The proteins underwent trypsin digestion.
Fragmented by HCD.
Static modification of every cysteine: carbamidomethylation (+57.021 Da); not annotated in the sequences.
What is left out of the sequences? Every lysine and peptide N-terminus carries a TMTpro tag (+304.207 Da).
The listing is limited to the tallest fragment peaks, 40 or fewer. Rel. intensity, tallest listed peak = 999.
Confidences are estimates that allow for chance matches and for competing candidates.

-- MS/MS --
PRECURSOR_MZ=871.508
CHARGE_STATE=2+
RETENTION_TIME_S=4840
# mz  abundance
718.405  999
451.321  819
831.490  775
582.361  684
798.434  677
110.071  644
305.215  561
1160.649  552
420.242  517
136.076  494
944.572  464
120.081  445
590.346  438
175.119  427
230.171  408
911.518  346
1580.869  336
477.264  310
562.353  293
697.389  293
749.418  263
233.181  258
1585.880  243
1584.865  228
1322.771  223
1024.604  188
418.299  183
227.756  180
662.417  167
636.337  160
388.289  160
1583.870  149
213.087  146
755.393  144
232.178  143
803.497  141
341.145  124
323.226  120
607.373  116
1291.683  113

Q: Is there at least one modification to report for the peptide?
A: No, there is none to report.

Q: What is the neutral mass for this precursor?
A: By the relation M = (m/z − 1.00728) × 2, M is 1741.001 Da.

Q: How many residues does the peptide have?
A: It contains 10 residues.

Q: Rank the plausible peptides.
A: DGLQLLTDMK
ID confidence: 99%

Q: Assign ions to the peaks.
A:
- cleaved tag, 305.22
- b1, 420.24
- y1, 451.32
- b2, 477.26
- a3, 562.35
- y2, 582.36
- b3, 590.35
- y3, 697.39
- b4, 718.41
- y4, 798.43
- a5, 803.50
- b5, 831.49
- y5, 911.52
- b6, 944.57
- y6, 1024.60
- b8, 1160.65
- b9, 1291.68
- y9, 1322.77

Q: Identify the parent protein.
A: Pentatricopeptide repeat-containing protein 1, mitochondrial (PTCD1, O75127), residues 570 to 579.

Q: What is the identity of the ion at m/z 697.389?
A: Identity of m/z 697.389: y3 - the last 3 residues (DMK), charge 1+.